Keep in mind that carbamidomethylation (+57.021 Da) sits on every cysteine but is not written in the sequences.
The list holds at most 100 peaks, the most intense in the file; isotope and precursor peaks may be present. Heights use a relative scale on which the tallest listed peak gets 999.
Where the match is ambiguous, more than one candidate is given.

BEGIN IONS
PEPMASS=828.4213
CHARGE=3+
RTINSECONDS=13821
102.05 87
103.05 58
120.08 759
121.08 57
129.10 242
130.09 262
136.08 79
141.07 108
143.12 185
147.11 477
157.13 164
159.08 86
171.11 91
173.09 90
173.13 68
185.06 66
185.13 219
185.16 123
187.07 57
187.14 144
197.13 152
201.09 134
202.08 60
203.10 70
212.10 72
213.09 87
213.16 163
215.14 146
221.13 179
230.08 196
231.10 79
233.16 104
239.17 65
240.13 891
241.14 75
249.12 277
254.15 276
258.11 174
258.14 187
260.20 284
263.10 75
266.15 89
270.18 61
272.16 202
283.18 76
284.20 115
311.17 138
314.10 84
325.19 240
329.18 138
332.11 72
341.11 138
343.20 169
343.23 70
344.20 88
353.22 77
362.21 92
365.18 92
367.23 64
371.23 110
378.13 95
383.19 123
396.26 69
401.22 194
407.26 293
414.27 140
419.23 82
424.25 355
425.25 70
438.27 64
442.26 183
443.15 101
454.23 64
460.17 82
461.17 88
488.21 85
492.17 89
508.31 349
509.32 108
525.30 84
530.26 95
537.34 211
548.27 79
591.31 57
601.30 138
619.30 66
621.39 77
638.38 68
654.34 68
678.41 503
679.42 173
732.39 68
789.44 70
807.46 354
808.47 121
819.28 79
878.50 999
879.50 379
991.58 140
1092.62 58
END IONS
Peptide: GTVLALTENN[+0.9840]FDDTIAEGITFIK
Estimated confidence: 50%
Other contenders: GTVLALTEN[+0.9840]NFDDTIAEGITFIK (prob. 50%)
The peaks do not settle the modification site.
Neutral mass: 2482.242 Da
Peaks accounted for (first sequence):
- y8, 878.50
- b3-H2O, 240.13
- imm F, 120.08
- y6, 678.41
- y1, 147.11
- y8 isotope, 879.50
- b5-H2O, 424.25
- y7, 807.46
- y4, 508.31
- y3, 407.26
- y2, 260.20
- internal-TF, 249.12
- internal-GIT-H2O, 254.15
- y1-NH3, 130.09
- y1-H2O, 129.10
- internal-LA, 185.13
- b6-H2O, 537.34
- internal-GIT, 272.16
- internal-NN[+0.9840], 230.08
- b3, 258.14
- internal-GI-CO, 143.12
- b5, 442.26
- internal-TF-CO, 221.13
- internal-AEG, 258.11
- y6 isotope, 679.42
- internal-LA-CO, 157.13
- internal-VL, 213.16
- internal-LT-H2O, 197.13
- internal-LT, 215.14
- internal-LT-CO, 187.14
- y9, 991.58
- a5, 414.27
- internal-AE, 201.09
- internal-VL-CO, 185.16
- y7 isotope, 808.47
- internal-VLA, 284.20
- b4, 371.23
- b2-H2O, 141.07
- y4 isotope, 509.32
- internal-N[+0.9840]FD, 378.13
- internal-ITF, 362.21
- internal-GI, 171.11
- internal-AE-CO, 173.09
- internal-NN[+0.9840]FD, 492.17
- internal-ITF-H2O, 344.20
- imm E, 102.05
- internal-TE-H2O, 213.09
- b2, 159.08
- internal-GITF, 419.23
- internal-TE, 231.10
- y5, 621.39
- b4-H2O, 353.22
- internal-N[+0.9840]F, 263.10
- b3-H2O isotope, 241.14
- b5-H2O isotope, 425.25
- internal-TE-CO, 203.10
- y7-H2O, 789.44
- a4, 343.23
- b7-H2O, 638.38
- internal-NN[+0.9840]-CO, 202.08
- y10, 1092.62
- internal-EG, 187.07
- imm F isotope, 121.08

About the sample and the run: Material from Homo sapiens was analysed. The sample: strain: HUVEC (primary human umbilical vein endothelial cells); material: endothelial cells; extract: cytoplasmic protein fraction; treatment: untreated control; method: Q Exactive, data-dependent acquisition, label-free. Proteins were subjected to digestion with trypsin. Fragmentation type: HCD.